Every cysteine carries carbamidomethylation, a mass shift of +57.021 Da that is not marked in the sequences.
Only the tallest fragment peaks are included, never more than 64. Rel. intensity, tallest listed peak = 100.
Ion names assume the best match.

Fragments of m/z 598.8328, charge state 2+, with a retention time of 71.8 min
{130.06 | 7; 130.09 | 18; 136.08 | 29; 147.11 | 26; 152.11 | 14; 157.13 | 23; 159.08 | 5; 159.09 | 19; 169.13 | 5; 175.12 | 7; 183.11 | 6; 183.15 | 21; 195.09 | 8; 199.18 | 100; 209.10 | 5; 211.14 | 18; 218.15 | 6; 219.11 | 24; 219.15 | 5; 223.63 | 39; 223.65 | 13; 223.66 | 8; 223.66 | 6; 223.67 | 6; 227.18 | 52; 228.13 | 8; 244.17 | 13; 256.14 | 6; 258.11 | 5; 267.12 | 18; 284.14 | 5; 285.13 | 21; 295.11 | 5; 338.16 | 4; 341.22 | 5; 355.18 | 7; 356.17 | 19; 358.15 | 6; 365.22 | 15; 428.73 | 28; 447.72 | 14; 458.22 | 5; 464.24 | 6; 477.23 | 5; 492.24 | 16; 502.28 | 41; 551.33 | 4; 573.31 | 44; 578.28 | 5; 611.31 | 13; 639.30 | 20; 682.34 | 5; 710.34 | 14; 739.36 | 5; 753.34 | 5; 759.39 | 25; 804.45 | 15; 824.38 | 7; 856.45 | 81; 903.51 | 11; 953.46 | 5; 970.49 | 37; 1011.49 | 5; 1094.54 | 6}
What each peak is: 147.11 y1 +K, 218.15 y2 +A, 365.22 y3 +F, 502.28 y4 +H, 573.31 y5 +A, 759.39 y6 +W, 856.45 y7 +P, 428.73 y7++, 970.49 y8 +N, 227.18 b2 +IL, 341.22 b3 +N, 130.09 y1-NH3, 953.46 y8-NH3, 477.23 y8-NH3++, 199.18 a2, 209.10 int AH, 219.11 int FA, 228.13 int LN, 256.14 int PW-CO, 284.14 int PW, 285.13 int HF, 355.18 int PWA, 356.17 int AHF, 492.24 int PWAH, 639.30 int PWAHF, 710.34 int PWAHFA, 159.09 Imm-W
ID: ILNPWAHFAK
Match confidence: 99%
Molecular formula: C59H85N15O12
Precursor mass error: +0.7 ppm
Explained intensity: 63%
Bond coverage: 8 of 9
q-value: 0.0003
Protein match: NAD-dependent epimerase/dehydratase domain-containing protein (KK1_002275, A0A151SML0)
Position in protein: 223-232
Species: Cajanus cajan
Neutral mass: 1195.651 Da

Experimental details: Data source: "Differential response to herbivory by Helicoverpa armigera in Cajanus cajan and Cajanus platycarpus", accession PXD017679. The material is from Cajanus cajan. Recorded for this sample: material: leaf. The protein sample was treated with trypsin for digestion. The peptides were measured on Q Exactive HF.